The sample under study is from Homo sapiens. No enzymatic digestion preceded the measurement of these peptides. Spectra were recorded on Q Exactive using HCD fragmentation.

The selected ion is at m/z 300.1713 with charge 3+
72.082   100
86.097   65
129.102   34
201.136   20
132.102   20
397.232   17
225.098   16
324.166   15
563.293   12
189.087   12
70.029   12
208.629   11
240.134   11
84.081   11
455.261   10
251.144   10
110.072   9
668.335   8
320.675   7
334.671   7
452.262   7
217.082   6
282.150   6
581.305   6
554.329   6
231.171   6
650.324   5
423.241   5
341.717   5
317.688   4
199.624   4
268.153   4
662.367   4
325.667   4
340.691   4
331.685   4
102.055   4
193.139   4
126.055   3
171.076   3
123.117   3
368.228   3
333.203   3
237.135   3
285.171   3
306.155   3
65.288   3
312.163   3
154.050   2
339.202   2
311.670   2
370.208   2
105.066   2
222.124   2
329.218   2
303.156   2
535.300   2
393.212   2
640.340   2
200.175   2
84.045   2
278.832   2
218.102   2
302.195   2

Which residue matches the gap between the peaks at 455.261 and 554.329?
A residue mass of 99.068, that of valine (V), matches the observed gap of 99.068.

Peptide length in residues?
Length: 8 residues.

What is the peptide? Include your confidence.
#1 SEKVSHVL 99%

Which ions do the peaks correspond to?
132.10 y1 | 231.17 y2 | 368.23 y3 | 455.26 y4 | 554.33 y5 | 341.72 y6^2 | 217.08 b2 | 668.34 b6 | 334.67 b6^2 | 333.20 y6-17^2 | 397.23 y7-18^2 | 650.32 b6-18 | 325.67 b6-18^2 | 189.09 a2 | 640.34 a6 | 225.10 SH internal | 237.14 HV internal | 306.16 VSH-18 internal | 324.17 VSH internal | 452.26 KVSH internal | 72.08 Imm-V | 84.05 Imm-E-18 | 84.08 Imm-K-17 | 86.10 Imm-L/I | 102.06 Imm-E | 110.07 Imm-H

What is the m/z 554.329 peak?
The peak at m/z 554.329 belongs to y5, i.e. the last 5 residues (VSHVL), charge 1+.